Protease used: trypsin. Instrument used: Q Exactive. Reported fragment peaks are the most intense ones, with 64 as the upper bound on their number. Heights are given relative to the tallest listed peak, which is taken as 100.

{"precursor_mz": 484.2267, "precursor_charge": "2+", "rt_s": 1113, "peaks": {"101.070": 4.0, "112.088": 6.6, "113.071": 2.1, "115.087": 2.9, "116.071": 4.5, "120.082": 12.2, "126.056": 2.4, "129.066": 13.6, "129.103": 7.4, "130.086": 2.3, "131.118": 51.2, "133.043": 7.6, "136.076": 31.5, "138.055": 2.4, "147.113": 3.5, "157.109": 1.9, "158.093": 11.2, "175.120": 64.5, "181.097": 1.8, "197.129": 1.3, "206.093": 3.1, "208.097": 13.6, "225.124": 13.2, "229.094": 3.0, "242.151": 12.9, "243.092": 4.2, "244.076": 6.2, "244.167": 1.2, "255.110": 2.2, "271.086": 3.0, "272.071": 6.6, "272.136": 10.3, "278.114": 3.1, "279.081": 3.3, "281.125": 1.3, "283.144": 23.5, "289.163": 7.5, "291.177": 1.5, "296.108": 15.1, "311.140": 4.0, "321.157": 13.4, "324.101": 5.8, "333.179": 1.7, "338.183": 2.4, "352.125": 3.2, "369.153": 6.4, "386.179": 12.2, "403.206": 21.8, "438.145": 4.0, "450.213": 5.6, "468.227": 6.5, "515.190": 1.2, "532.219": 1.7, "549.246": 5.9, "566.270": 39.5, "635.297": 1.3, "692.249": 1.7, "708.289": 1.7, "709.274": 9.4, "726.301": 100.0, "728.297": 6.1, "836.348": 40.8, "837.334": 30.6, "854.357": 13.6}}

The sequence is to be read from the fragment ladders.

Precursor m/z = 484.2267, charge = 2+, neutral mass = 966.439 Da.

y ladder (C-terminus first), start = water + proton (19.018):
y1 175.120: +156.102 = R
y2 289.163: +114.043 = N
y3 403.206: +114.043 = N
y4 566.270: +163.064 = Y
y5 726.301: +160.031 = C(+57.02)
y6 854.357: +128.056 = Q
From the last y ion to the intact peptide (MH+): 113.09 = L/I

Match: LQC[Carbamidomethyl]YNNR, calculated mass 966.434 Da. Caveat: nothing in these steps tells L from I.

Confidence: 99%
Peak identities: imm Q at 101.070, imm R-NH3 at 112.088, imm C(cam) at 133.043, imm Y at 136.076, y1-H2O at 157.109, y1-NH3 at 158.093, y1 at 175.120, b2-NH3 at 225.124, int(NN) at 229.094, b2 at 242.151, y2-NH3 at 272.136, int(YN) at 278.114, y2 at 289.163, int(C[Carbamidomethyl]Y-CO) at 296.108, int(C[Carbamidomethyl]Y) at 324.101, y3-NH3 at 386.179, y3 at 403.206, int(C[Carbamidomethyl]YN) at 438.145, y4-NH3 at 549.246, y4 at 566.270, y5-NH3 at 709.274, y5 at 726.301, y6-NH3 at 837.334, y6 at 854.357